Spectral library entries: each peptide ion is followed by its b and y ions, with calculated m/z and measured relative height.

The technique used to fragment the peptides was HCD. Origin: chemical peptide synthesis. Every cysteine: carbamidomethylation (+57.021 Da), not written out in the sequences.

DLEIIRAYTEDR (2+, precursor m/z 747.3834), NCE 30
175.12 59 y1
229.12 13 b2
290.15 56 y2
358.16 24 b3
419.19 1 y3
471.24 8 b4
512.26 2 y8++
520.24 3 y4
568.81 21 y9++
633.33 5 y10++
683.30 6 y5
689.87 100 y11++
740.43 7 b6
754.34 16 y6
811.47 2 b7
974.53 5 b8
1075.58 4 b9
1204.62 36 b10
1319.65 37 b11

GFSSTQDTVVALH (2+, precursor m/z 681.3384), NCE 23
156.08 51 y1
205.10 63 b2
269.16 19 y2
292.13 62 b3
340.20 69 y3
379.16 12 b4
439.27 46 y4
480.21 12 b5
492.26 32 y9++
535.78 22 y10++
538.33 18 y5
579.29 100 y11++
608.27 11 b6
639.38 43 y6
652.83 27 y12++
723.29 11 b7
754.41 88 y7
882.47 93 y8
923.41 17 b9
983.52 86 y9
1022.48 22 b10
1070.55 67 y10
1157.58 72 y11

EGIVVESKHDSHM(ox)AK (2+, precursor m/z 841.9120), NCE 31
147.11 11 y1
187.07 33 b2
218.15 11 y2
300.16 100 b3
365.19 19 y3
399.22 63 b4
498.29 21 b5
589.28 35 y5
593.27 13 y10++
627.33 9 b6
642.80 36 y11++
692.34 33 y12++
704.30 21 y6
733.34 9 b13++
768.86 21 b14++
841.36 51 y7
1056.49 36 y9
1094.55 25 b10
1185.53 51 y10
1284.60 36 y11

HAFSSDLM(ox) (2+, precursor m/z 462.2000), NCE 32
166.05 100 y1
209.10 42 b2
279.14 10 y2
356.17 10 b3
443.20 5 b4
530.24 3 b5
645.26 37 b6
758.35 7 b7

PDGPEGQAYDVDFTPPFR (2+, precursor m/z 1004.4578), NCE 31
175.12 12 y1
213.09 7 b2
270.11 15 b3
322.19 1 y2
367.16 3 b4
419.24 9 y3
496.20 24 b5
516.29 100 y4
553.23 6 b6
617.34 16 y5
681.28 15 b7
752.32 11 b8
764.41 29 y6
869.91 7 y15++
879.44 22 y7
898.42 8 y16++
915.38 5 b9
978.50 26 y8
1030.41 8 b10
1093.53 27 y9
1129.48 3 b11
1244.51 5 b12
1256.59 33 y10
1327.63 38 y11
1455.69 8 y12
1492.62 2 b14
1512.71 20 y13
1641.75 2 y14

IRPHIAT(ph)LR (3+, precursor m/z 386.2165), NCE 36
175.12 49 y1
252.66 20 b4++
270.19 19 b2
288.20 21 y2
309.20 2 b5++
344.72 1 b6++
367.25 1 b3
504.30 100 b4
617.39 1 b5

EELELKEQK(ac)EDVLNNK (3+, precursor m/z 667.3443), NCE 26
147.11 15 y1
259.09 25 b2
261.16 11 y2
294.18 4 y5++
372.18 3 b3
375.20 17 y3
488.28 27 y4
501.27 8 y8++
585.31 4 b9++
587.35 18 y5
693.86 68 y11++
702.38 43 y6
707.34 3 b11++
742.40 9 b6
750.41 100 y12++
813.42 3 b13++
814.93 64 y13++
831.42 33 y7
871.47 86 y14++
935.99 7 y15++
999.50 6 b8
1001.53 13 y8

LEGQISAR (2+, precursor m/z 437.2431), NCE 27
175.12 2 y1
243.13 30 b2
246.16 2 y2
300.16 2 b3
333.19 15 y3
428.21 3 b4
446.27 17 y4
574.33 5 y5
631.35 100 y6
760.39 26 y7

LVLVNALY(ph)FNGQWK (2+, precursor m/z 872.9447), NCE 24
147.11 6 y1
213.16 42 b2
326.24 70 b3
333.19 17 y2
425.31 19 b4
518.27 7 y4
539.36 8 b5
610.39 24 b6
632.32 6 y5
660.79 8 y10++
710.33 14 y11++
766.87 35 y12++
779.38 34 y6
1022.41 66 y7
1135.50 72 y8
1206.53 54 y9
1320.58 100 y10
1419.65 28 y11
1532.73 7 y12

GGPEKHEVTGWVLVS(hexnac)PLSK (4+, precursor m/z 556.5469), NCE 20
417.71 7 b8++
444.28 11 y4
464.24 2 b13+++
468.23 10 b9++
496.74 7 b10++
589.78 44 b11++
639.32 100 b12++
671.36 8 y16+++
695.86 51 b13++
734.39 6 y5
745.39 23 b14++
833.46 9 y6
935.46 2 b9
946.55 2 y7
992.48 2 b10

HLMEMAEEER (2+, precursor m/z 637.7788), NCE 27
175.12 6 y1
251.15 60 b2
304.16 9 y2
382.19 6 b3
433.20 3 y3
511.23 5 b4
562.25 3 y4
633.28 6 y5
642.27 3 b5
713.31 3 b6
764.32 9 y6
842.35 3 b7
893.37 21 y7
971.40 5 b8
1024.41 100 y8
1100.44 2 b9
1137.49 33 y9

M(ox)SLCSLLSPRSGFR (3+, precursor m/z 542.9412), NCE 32
175.12 7 y1
235.07 15 b2
348.16 9 b3
360.20 4 y6++
403.72 12 y7++
460.26 14 y8++
466.24 1 y4
516.80 15 y9++
560.32 59 y10++
640.33 100 y11++
696.87 46 y12++
719.39 1 y6
740.39 28 y13++

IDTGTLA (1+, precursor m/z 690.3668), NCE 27
203.14 10 y2
229.12 15 b2
304.19 5 y3
330.17 5 b3
361.21 9 y4
387.19 10 b4
462.26 37 y5
488.24 89 b5
601.32 100 b6